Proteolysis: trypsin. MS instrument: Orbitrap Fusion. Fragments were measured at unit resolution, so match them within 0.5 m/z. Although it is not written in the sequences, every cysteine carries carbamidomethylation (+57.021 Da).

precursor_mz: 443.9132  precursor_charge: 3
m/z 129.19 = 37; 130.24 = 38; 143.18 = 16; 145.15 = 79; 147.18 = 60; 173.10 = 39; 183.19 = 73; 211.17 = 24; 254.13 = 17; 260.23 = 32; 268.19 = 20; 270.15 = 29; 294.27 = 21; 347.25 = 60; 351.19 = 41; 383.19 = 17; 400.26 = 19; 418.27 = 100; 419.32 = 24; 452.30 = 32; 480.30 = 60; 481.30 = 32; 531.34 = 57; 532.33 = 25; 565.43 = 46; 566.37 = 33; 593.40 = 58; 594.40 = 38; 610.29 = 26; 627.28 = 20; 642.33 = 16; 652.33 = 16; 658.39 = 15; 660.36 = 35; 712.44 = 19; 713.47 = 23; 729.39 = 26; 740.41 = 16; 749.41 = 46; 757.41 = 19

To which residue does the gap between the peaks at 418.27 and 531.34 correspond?
The residue matching the gap of 113.07 is leucine or isoleucine (L/I), residue mass 113.08.

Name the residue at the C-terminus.
Residue: lysine (K).

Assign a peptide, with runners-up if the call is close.
* TAPIGTEELASLK, almost certain

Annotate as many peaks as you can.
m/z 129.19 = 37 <y1-H2O>; 130.24 = 38 <none>; 143.18 = 16 <none>; 145.15 = 79 <a2>; 147.18 = 60 <y1>; 173.10 = 39 <b2>; 183.19 = 73 <none>; 211.17 = 24 <none>; 254.13 = 17 <none>; 260.23 = 32 <y2>; 268.19 = 20 <none>; 270.15 = 29 <b3>; 294.27 = 21 <none>; 347.25 = 60 <y3>; 351.19 = 41 <none>; 383.19 = 17 <b4>; 400.26 = 19 <b8 2+ or y4-H2O>; 418.27 = 100 <y4>; 419.32 = 24 <y4 isotope>; 452.30 = 32 <none>; 480.30 = 60 <none>; 481.30 = 32 <none>; 531.34 = 57 <y5>; 532.33 = 25 <y5 isotope>; 565.43 = 46 <none>; 566.37 = 33 <none>; 593.40 = 58 <none>; 594.40 = 38 <none>; 610.29 = 26 <none>; 627.28 = 20 <none>; 642.33 = 16 <none>; 652.33 = 16 <b7-H2O>; 658.39 = 15 <none>; 660.36 = 35 <y6>; 712.44 = 19 <none>; 713.47 = 23 <none>; 729.39 = 26 <none>; 740.41 = 16 <none>; 749.41 = 46 <none>; 757.41 = 19 <none>

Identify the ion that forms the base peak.
Peak at m/z 418.27, assigned y4: the last 4 residues (ASLK), charge 1+.

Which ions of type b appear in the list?
b2, b3 and b4.

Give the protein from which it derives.
Phycobilisome protein (Tery_0998, Q117E8), residues 16 to 28.

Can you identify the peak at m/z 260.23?
Peak m/z 260.23 -> y2: the last 2 residues (LK), charge 1+.